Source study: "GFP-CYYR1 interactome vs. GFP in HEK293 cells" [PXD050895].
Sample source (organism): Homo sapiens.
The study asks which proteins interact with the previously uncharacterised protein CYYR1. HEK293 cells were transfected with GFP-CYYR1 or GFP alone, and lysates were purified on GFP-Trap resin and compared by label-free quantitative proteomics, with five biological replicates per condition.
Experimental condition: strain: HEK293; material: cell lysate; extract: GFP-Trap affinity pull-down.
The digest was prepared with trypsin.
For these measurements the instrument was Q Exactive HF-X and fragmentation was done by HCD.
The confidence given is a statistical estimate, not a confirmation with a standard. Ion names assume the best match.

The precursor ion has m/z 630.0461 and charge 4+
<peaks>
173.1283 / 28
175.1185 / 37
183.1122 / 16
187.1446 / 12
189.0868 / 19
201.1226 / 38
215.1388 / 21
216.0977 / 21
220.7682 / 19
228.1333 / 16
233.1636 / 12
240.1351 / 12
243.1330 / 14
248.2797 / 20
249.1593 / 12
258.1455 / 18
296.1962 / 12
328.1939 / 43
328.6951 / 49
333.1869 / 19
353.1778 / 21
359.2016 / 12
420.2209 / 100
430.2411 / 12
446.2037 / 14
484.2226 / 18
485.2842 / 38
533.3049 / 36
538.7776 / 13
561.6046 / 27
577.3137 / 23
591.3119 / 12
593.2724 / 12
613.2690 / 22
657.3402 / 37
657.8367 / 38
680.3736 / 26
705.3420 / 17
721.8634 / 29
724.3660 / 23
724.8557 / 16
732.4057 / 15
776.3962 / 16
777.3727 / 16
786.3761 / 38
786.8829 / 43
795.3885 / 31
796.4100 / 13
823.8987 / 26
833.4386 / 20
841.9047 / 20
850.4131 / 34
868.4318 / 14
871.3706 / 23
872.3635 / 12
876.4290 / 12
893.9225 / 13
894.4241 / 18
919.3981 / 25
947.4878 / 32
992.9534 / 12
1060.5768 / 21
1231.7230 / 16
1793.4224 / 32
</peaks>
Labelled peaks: y1 = 175.1185; y3 = 333.1869; y4 = 420.2209; y5 = 533.3049; y6 = 680.3736; y7 = 795.3885; y14++ = 823.8987; b4 = 446.2037; b5 = 593.2724; b7 = 871.3706; b15++ = 919.3981; b15+++ = 613.2690; b16++ = 992.9534; y5-H2O++ = 258.1455; b2-NH3 = 183.1122; int. PARHNE = 705.3420
Ranked matches:
  KAMDFYDPARHNEFDFISGTR - strong, 90%
Mods: none | Error: +0.4 ppm | Intensity explained: 29% | Backbone bonds with an ion: 9 of 20 | Protein: Bifunctional 3'-phosphoadenosine 5'-phosphosulfate synthase 2 (PAPSS2, O95340) | Protein positions: 560-580 | Organism: Homo sapiens